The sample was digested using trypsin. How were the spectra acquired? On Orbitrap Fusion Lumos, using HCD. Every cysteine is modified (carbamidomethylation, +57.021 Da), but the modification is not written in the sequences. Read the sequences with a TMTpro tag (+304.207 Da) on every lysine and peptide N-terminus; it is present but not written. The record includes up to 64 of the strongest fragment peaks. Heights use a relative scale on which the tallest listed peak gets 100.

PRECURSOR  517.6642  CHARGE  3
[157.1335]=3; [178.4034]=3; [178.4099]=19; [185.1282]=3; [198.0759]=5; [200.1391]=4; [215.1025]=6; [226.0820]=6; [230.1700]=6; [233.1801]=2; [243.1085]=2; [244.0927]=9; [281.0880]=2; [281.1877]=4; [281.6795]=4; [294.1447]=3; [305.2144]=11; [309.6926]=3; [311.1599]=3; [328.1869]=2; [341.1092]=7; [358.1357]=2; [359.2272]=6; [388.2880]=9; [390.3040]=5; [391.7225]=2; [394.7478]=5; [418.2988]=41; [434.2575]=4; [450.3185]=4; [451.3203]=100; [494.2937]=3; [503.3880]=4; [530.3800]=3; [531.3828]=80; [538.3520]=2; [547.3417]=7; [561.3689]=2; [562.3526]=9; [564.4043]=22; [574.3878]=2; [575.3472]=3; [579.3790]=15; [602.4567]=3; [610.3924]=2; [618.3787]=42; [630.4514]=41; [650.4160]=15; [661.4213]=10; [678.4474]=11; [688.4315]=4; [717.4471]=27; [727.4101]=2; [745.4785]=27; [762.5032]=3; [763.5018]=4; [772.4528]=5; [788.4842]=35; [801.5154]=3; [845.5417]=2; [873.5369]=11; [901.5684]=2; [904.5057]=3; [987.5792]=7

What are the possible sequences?
ELAVALAQK
Certainty: secure

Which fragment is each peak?
y2-NH3 2+ = 281.6795; tag ion = 305.2144; b1 = 434.2575; y1 = 451.3203; b2 = 547.3417; y2-H2O = 561.3689; y2-NH3 = 562.3526; y2 = 579.3790; b3 = 618.3787; y3 = 650.4160; b4 = 717.4471; y4 = 763.5018; b5 = 788.4842; b6 = 901.5684

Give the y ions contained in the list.
y1, y2, y3 and y4.

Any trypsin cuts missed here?
It has none.